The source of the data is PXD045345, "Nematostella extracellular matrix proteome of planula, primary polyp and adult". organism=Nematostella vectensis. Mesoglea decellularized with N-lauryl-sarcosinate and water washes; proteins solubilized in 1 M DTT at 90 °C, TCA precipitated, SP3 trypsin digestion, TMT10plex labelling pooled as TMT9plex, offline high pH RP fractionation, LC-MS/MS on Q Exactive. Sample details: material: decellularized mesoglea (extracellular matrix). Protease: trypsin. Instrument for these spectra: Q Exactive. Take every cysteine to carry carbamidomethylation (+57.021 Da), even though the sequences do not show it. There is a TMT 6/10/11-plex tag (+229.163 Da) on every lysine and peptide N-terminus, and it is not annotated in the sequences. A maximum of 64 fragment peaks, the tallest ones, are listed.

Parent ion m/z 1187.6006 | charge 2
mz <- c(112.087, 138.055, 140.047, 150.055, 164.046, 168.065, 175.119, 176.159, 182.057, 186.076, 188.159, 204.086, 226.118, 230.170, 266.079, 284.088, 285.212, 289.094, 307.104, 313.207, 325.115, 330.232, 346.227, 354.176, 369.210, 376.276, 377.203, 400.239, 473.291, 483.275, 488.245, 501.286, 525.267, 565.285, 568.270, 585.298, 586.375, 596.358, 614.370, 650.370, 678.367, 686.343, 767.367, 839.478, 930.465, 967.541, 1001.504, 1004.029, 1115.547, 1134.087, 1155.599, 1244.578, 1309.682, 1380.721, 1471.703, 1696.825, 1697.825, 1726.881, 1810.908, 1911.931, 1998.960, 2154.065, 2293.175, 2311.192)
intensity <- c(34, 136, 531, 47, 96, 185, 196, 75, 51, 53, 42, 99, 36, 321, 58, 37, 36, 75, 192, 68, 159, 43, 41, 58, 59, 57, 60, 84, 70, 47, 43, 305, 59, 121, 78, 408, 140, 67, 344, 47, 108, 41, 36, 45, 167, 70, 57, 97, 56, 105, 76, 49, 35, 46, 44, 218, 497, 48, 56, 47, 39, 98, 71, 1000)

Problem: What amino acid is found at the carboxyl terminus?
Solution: Arginine (R)

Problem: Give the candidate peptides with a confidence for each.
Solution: M(+15.99)STLPQQVENAPFTPPSER
Match probability: 99%

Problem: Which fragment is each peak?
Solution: {"y5": 585.30, "b4-64": 614.37, "cleaved tag": 230.17, "b3-64": 501.29, "y15": 1696.83, "y1": 175.12, "y8": 930.47, "b3": 565.29, "b4": 678.37, "b2-64": 400.24, "y5-17": 568.27, "precursor-64^2+": 1155.60, "b7-64": 967.54, "b1": 377.20, "PQQ internal": 354.18, "y9": 1001.50, "y10": 1115.55, "y11": 1244.58, "a4": 650.37, "b11-64": 1380.72, "b6-64": 839.48, "y13": 1471.70, "y4": 488.25, "y6": 686.34, "b10-64": 1309.68, "immonium R-17": 112.09}

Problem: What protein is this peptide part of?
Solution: Voltage-dependent calcium channel alpha-2/delta subunit conserved region domain-containing protein (NEMVEDRAFT_v1g199711, A7RNH2), residues 619 to 637.